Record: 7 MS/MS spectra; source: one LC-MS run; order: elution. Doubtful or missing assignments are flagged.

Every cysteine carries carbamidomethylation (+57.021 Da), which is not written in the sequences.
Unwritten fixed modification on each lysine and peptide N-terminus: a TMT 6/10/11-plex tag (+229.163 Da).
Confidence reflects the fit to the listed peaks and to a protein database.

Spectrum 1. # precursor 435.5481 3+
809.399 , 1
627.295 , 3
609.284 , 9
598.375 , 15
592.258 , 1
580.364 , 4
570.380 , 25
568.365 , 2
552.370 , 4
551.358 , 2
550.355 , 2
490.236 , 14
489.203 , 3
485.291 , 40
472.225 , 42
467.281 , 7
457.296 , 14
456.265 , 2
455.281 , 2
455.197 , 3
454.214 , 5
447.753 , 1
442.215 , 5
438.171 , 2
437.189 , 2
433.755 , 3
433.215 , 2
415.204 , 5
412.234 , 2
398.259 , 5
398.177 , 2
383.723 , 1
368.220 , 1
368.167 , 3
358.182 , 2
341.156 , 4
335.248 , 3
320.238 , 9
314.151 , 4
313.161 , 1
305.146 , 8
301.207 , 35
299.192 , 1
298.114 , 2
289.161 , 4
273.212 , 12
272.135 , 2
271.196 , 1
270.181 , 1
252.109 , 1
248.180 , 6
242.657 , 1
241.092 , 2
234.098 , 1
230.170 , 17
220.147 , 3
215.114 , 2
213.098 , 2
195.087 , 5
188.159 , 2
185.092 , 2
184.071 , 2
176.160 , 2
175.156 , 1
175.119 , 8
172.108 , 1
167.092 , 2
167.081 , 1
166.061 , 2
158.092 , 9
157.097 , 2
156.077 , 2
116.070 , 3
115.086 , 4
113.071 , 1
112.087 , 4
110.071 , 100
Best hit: APSIHGGS[+79.9663]GGR
Est. probability: 99%
Could also be: none found
Taxon: Homo sapiens
Matched peaks:
  110.071 imm(H)
  112.087 imm(R-NH3)
  157.097 PS-CO internal
  158.092 y1-NH3
  167.081 PS-H2O internal
  167.092 HG-CO internal
  175.119 y1
  185.092 PS internal
  195.087 HG internal
  215.114 y2-NH3
  230.170 cleaved tag
  252.109 HGG internal
  272.135 y3-NH3
  273.212 a1
  289.161 y3
  301.207 b1
  305.146 y7-H3PO4(2+)
  358.182 y4-H3PO4
  368.220 b5(2+)
  398.259 b2
  415.204 y5-H3PO4
  457.296 a3
  467.281 b3-H2O
  472.225 y6-H3PO4
  485.291 b3
  570.380 a4
  580.364 b4-H2O
  598.375 b4
  609.284 y7-H3PO4
  809.399 y9-H3PO4

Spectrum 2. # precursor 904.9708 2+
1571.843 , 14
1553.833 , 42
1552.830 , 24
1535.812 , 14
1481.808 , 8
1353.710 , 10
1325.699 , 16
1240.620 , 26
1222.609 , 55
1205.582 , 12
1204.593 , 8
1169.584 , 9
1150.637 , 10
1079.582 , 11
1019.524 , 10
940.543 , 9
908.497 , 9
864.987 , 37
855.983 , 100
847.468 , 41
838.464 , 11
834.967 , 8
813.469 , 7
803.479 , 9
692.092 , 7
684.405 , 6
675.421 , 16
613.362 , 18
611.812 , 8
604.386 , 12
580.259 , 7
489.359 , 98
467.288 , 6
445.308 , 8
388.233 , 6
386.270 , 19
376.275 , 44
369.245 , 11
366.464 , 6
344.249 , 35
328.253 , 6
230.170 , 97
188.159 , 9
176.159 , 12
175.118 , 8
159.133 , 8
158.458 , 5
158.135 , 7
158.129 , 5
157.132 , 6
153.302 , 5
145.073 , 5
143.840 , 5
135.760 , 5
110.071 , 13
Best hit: RSAS[+79.9663]ASHQADIK
Est. probability: 55%
Could also be: RSASAS[+79.9663]HQADIK - 30%; RS[+79.9663]ASASHQADIK - 15%
Positional isomers that this scan does not fully resolve.
Taxon: Homo sapiens
Matched peaks, taking the likeliest candidate:
  110.071 imm(H)
  230.170 cleaved tag
  376.275 y1
  386.270 b1
  445.308 a2
  489.359 y2
  604.386 y3
  611.812 b10-H3PO4(2+)
  613.362 b4-H3PO4
  675.421 y4
  684.405 b5-H3PO4
  803.479 y5
  855.983 parent-H3PO4(2+)
  908.497 b7-H3PO4
  940.543 y6
  1222.609 b10-H3PO4
  1325.699 y11-H3PO4

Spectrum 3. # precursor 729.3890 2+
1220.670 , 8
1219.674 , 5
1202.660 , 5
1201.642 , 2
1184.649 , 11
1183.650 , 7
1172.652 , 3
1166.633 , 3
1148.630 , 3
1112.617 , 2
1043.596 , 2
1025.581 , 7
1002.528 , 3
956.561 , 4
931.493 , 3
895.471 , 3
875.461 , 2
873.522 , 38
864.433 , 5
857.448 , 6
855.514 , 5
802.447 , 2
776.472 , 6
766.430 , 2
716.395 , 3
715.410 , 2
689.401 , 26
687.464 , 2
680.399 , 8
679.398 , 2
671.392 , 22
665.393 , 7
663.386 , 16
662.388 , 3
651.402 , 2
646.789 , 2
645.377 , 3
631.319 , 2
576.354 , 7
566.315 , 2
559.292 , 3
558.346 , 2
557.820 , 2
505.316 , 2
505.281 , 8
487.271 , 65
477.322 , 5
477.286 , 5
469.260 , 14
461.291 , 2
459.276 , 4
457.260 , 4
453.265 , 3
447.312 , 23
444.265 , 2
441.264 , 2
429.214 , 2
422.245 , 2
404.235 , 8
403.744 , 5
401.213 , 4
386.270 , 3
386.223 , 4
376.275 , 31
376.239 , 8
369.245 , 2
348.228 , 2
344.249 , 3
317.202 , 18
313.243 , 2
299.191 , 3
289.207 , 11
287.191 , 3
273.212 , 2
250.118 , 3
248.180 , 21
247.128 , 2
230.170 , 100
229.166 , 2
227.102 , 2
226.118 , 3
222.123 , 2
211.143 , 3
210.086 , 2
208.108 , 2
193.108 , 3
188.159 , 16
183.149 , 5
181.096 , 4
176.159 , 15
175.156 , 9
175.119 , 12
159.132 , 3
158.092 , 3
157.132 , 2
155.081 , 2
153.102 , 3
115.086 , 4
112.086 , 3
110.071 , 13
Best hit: SST[+79.9663]PLSEAK
Est. probability: 98%
Could also be: none found
Taxon: Homo sapiens
Matched peaks:
  230.170 cleaved tag
  289.207 a1
  317.202 b1
  376.239 a2
  376.275 y1
  386.223 b2-H2O
  404.235 b2
  447.312 y2
  487.271 b3-H3PO4
  558.346 y3-H2O
  576.354 y3
  645.377 y4-H2O
  663.386 y4
  680.399 parent-H3PO4(2+)
  776.472 y5
  855.514 y6-H2O
  873.522 y6
  956.561 y7-H3PO4
  1043.596 y8-H3PO4

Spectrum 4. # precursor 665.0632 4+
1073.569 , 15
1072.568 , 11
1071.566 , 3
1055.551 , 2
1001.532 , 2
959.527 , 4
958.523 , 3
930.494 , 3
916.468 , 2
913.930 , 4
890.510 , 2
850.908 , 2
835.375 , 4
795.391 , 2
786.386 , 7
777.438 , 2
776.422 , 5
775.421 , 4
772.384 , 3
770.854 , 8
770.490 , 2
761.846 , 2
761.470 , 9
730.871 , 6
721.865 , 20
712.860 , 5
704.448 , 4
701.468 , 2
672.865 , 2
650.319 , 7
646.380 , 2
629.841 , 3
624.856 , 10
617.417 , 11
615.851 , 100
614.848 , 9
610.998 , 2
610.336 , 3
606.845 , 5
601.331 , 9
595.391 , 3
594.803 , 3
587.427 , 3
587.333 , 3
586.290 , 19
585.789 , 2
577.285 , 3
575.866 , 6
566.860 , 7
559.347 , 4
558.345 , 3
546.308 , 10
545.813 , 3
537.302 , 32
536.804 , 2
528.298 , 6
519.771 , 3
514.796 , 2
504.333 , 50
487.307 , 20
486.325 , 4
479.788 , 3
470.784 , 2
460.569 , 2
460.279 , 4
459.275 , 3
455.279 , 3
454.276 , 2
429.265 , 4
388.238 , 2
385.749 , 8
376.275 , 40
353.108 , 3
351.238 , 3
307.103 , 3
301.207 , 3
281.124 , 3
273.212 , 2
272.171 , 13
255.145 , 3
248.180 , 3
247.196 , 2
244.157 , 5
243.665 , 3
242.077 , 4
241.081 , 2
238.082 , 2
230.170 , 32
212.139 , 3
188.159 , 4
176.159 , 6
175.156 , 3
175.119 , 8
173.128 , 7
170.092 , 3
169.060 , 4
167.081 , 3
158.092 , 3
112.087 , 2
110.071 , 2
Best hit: KNS[+79.9663]STDQGS[+79.9663]DEEGSLQK
Est. probability: 95%
Could also be: none found
Taxon: Homo sapiens
Matched peaks:
  230.170 cleaved tag
  244.157 y2-NH3(2+)
  351.238 b2(2+)
  376.275 y1
  385.749 b3-H3PO4(2+)
  429.265 b4-H3PO4(2+)
  479.788 b5-H3PO4(2+)
  486.325 y2-H2O
  487.307 y2-NH3
  504.333 y2
  519.771 b5-H2O(2+)
  537.302 b6-H3PO4(2+)
  577.285 b6-H2O(2+)
  586.290 b6(2+)
  587.427 b1
  601.331 b7-H3PO4(2+)
  617.417 y3
  629.841 b8-H3PO4(2+)
  650.319 b7(2+)
  701.468 b2
  704.448 y4
  761.470 y5
  770.490 b3-H3PO4
  770.854 b10-H3PO4(2+)
  835.375 b11-H3PO4(2+)
  890.510 y6

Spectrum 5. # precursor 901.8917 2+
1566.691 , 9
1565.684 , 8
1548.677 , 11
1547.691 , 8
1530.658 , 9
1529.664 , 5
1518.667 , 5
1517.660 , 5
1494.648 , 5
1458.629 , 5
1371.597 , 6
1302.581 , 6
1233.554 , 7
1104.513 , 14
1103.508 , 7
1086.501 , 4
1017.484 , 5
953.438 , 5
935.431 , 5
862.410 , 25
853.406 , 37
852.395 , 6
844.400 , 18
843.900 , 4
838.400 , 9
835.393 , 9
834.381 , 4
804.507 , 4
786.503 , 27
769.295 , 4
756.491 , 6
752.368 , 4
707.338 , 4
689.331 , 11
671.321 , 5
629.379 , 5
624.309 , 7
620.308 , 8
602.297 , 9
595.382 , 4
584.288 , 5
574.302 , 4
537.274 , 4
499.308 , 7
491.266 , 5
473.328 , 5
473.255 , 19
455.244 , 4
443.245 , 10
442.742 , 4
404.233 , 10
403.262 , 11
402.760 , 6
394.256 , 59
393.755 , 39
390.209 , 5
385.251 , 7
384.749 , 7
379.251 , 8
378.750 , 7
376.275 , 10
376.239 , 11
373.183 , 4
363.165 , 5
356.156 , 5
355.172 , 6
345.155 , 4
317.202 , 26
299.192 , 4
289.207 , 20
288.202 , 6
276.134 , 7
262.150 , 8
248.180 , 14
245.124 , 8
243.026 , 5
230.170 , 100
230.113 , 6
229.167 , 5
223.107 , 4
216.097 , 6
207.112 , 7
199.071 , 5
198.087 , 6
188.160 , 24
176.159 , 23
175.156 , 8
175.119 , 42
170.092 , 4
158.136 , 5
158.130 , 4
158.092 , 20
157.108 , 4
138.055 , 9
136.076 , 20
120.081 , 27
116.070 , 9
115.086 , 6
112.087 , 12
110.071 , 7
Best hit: SSSESYT[+79.9663]QSFQSR
Est. probability: 45%
Could also be: SSS[+79.9663]ESYTQSFQSR - 30%; SSSES[+79.9663]YTQSFQSR - 20%
Positional isomers that this scan does not fully resolve.
Taxon: Homo sapiens
Matched peaks, taking the likeliest candidate:
  112.087 imm(R-NH3)
  120.081 imm(F)
  136.076 imm(Y)
  157.108 y1-H2O
  158.092 y1-NH3
  175.119 y1
  230.170 cleaved tag
  245.124 y2-NH3
  262.150 y2
  289.207 a1
  317.202 b1
  345.155 QSF-H2O internal
  363.165 QSF internal
  373.183 y3-NH3
  376.239 a2
  390.209 y3
  404.233 b2
  473.255 b3-H2O
  491.266 b3
  537.274 y4
  602.297 b4-H2O
  620.308 b4
  624.309 y5
  689.331 b5-H2O
  707.338 b5
  752.368 y6
  852.395 b6-H2O
  953.438 b7-H3PO4

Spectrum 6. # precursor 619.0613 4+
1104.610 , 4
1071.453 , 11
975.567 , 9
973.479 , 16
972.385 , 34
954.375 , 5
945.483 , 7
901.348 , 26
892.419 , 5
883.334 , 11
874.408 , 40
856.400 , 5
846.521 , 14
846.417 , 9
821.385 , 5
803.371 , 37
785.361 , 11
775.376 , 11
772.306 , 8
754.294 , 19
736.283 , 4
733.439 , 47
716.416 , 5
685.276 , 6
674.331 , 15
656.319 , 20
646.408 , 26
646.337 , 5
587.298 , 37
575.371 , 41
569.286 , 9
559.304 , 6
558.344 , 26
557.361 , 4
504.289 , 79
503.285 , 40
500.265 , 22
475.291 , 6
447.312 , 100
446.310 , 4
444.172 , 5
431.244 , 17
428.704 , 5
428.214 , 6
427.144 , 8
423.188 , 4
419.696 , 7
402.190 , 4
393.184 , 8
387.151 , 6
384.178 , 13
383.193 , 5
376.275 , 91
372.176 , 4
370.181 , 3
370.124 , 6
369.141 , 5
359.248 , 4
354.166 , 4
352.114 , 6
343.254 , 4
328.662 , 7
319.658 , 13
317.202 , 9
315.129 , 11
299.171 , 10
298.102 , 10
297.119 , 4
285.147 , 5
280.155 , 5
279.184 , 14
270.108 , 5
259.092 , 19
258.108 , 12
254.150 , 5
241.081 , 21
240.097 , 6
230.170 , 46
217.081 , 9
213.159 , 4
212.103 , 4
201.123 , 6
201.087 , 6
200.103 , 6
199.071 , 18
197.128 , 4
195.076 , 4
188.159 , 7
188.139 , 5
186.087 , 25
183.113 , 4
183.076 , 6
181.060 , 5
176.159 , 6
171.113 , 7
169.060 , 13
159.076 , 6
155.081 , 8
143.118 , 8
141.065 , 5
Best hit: SNS[+79.9663]SSEAVLGQEELSAQAK
Est. probability: 95%
Could also be: none found
Taxon: Homo sapiens
Matched peaks:
  141.065 SA-H2O internal
  143.118 AV-CO internal
  159.076 SA internal
  171.113 AV internal
  183.076 EA-H2O internal
  183.113 LS-H2O internal
  186.087 GQ internal
  199.071 SE-H2O internal
  200.103 AQ internal
  201.087 EA internal
  201.123 LS internal
  213.159 VL internal
  217.081 SE internal
  230.170 cleaved tag
  240.097 QE-H2O internal
  241.081 EE-H2O internal
  258.108 QE internal
  259.092 EE internal
  297.119 GQE-H2O internal
  299.171 LGQ internal
  315.129 GQE internal
  317.202 b1
  354.166 EEL-H2O internal
  359.248 y1-NH3
  369.141 QEE-H2O internal
  372.176 EEL internal
  376.275 y1
  387.151 QEE internal
  428.214 LGQE internal
  431.244 b2
  444.172 GQEE internal
  447.312 y2
  500.265 b3-H3PO4
  557.361 y3-H2O
  558.344 y3-NH3
  575.371 y3
  587.298 b4-H3PO4
  646.408 y4
  674.331 b5-H3PO4
  685.276 b4
  716.416 y5-NH3
  733.439 y5
  754.294 b5-H2O
  772.306 b5
  803.371 b6-H3PO4
  846.521 y6
  874.408 b7-H3PO4
  883.334 b6-H2O
  901.348 b6
  954.375 b7-H2O
  972.385 b7
  973.479 b8-H3PO4
  975.567 y7
  1071.453 b8
  1104.610 y8

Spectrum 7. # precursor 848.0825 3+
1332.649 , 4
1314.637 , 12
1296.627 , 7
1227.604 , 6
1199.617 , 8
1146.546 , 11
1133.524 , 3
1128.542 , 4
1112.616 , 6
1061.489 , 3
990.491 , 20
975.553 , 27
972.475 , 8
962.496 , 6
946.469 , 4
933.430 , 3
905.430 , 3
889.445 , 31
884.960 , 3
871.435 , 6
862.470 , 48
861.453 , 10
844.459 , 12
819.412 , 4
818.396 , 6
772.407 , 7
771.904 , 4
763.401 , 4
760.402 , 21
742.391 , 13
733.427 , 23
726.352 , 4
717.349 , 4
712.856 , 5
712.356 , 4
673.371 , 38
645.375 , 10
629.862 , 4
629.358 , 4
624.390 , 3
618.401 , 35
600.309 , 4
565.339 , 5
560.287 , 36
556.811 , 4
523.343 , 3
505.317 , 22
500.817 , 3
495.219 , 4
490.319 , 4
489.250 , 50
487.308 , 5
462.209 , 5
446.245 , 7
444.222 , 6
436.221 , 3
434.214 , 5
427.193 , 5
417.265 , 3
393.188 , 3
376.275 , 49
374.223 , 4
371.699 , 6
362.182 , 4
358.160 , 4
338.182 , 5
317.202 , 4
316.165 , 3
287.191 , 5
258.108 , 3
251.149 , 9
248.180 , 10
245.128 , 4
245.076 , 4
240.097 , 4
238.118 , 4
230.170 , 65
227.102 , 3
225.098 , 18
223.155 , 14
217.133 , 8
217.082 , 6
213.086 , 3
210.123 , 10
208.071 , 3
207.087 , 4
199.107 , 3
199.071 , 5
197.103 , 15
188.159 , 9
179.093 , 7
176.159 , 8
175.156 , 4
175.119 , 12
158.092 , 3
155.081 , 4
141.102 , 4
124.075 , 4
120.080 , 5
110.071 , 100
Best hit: GSDALSETSS[+79.9663]VSHIEDLEK
Est. probability: 50%
Could also be: GSDALSETS[+79.9663]SVSHIEDLEK - 25%; GSDALSETSSVS[+79.9663]HIEDLEK - 20%
Positional isomers that this scan does not fully resolve.
Taxon: Homo sapiens
Matched peaks, taking the likeliest candidate:
  110.071 imm(H)
  197.103 SH-CO internal
  199.071 SE-H2O internal
  207.087 SH-H2O internal
  217.082 SE internal
  223.155 HI-CO internal
  225.098 SH internal
  230.170 cleaved tag
  245.076 ED internal
  251.149 HI internal
  287.191 b1
  338.182 SHI internal
  358.160 IED internal
  374.223 b2
  376.275 y1
  487.308 y2-H2O
  489.250 b3
  495.219 HIED internal
  505.317 y2
  556.811 y7(2+)
  560.287 b4
  618.401 y3
  645.375 a5
  673.371 b5
  733.427 y4
  742.391 b6-H2O
  760.402 b6
  818.396 y12-H2O(2+)
  844.459 y5-H2O
  861.453 a7
  862.470 y5
  871.435 b7-H2O
  889.445 b7
  962.496 a8
  972.475 b8-H2O
  975.553 y6
  990.491 b8
  1112.616 y7
  1146.546 b10-H3PO4
  1332.649 b12-H3PO4

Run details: Organism(s): Homo sapiens. The enzyme used for digestion was trypsin. MS instrument: Q Exactive.